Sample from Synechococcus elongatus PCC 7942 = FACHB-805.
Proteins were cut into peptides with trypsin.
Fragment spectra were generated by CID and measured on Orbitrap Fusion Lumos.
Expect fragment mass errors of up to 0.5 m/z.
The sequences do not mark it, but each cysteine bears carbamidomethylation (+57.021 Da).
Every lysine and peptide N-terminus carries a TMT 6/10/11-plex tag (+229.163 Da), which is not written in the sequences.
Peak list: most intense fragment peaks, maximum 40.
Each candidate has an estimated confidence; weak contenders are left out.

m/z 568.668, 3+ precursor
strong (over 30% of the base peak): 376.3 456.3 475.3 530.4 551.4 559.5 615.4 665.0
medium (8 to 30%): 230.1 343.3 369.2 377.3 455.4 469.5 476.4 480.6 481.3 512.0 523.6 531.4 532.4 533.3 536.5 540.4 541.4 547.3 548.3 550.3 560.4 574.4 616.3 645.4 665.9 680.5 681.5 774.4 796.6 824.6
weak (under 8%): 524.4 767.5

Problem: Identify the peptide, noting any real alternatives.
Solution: {"GNPEFWVAVVK": 0.99}

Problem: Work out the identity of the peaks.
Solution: y1 (376.3); y1 isotope (377.3); y2 (475.3); y2 isotope (476.4); b6 2+ (480.6); b7 2+ (530.4); y3 (574.4); b9 2+ (615.4); y4 (645.4); b10 2+ (665.0); b5 (774.4)

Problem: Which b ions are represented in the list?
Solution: b5, b6, b7, b9 and b10.

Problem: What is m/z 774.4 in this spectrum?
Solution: m/z 774.4: b5, the first 5 residues (GNPEF), charge 1+.

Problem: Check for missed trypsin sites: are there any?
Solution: No site was missed.

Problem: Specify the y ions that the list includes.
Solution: y1, y2, y3 and y4.